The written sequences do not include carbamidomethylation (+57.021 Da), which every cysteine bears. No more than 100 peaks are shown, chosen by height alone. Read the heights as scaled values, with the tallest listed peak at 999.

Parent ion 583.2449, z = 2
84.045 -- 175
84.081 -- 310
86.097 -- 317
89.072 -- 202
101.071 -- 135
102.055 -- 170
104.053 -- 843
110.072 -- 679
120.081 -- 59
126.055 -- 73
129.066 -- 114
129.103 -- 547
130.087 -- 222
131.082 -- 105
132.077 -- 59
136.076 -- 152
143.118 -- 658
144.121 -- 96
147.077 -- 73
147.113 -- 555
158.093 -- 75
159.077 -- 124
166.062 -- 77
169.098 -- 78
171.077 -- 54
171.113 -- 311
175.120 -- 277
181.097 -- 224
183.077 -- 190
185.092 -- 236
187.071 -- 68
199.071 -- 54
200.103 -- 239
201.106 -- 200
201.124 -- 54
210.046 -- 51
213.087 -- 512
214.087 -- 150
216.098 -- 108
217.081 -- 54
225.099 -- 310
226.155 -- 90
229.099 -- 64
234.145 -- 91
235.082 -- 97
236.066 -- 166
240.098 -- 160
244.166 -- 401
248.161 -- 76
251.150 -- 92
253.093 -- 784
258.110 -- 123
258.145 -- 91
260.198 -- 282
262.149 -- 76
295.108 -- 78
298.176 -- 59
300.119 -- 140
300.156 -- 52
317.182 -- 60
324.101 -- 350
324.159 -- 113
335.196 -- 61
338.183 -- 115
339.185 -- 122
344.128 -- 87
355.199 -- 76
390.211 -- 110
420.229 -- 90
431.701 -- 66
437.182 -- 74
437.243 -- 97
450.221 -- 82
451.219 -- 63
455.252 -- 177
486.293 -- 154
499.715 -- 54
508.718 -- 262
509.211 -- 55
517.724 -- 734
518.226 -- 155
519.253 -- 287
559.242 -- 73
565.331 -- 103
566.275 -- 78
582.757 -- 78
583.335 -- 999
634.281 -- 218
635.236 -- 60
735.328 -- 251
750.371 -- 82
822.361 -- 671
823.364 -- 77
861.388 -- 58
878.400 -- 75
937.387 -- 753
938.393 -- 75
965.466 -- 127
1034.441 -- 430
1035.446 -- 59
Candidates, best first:
1. MPDSTDEQSR (99%)
Modifications: none
Formula: C44H72N14O21S
Calculated monoisotopic mass: 1164.4717 Da
Share of listed intensity explained: 31%
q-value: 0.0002
From protein: Ras-related protein Rab-10 (rab-10, Q94148)
Residues: 174-183
Species: Caenorhabditis elegans
Measured neutral mass: 1164.475 Da
Stretches of unproven order: none
Explained peaks: M immonium = 104.053 | y8 = 937.387 | y9²⁺ = 517.724 | y7 = 822.361 | y9 = 1034.441 | y4 = 519.253 | y1 = 175.120 | y9-H2O²⁺ = 508.718 | y6 = 735.328 | y5 = 634.281 | E-H2O immonium = 84.045 | E immonium = 102.055 | y9²⁺+i = 518.226 | int(PDS) = 300.119 | Q immonium = 101.071 | y3 = 390.211 | b3 = 344.128 | y7+i = 823.364 | y2 = 262.149 | y1-NH3 = 158.093 | y8+i = 938.393 | b2 = 229.099 | y9+i = 1035.446 | y9-NH3²⁺ = 509.211

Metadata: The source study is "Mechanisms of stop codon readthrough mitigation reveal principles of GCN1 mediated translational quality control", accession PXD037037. The study covers Caenorhabditis elegans and Homo sapiens. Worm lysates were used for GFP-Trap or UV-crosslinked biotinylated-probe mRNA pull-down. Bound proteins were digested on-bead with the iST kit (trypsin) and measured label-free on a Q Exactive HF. Protease used: trypsin. These are HCD spectra acquired on Q Exactive HF.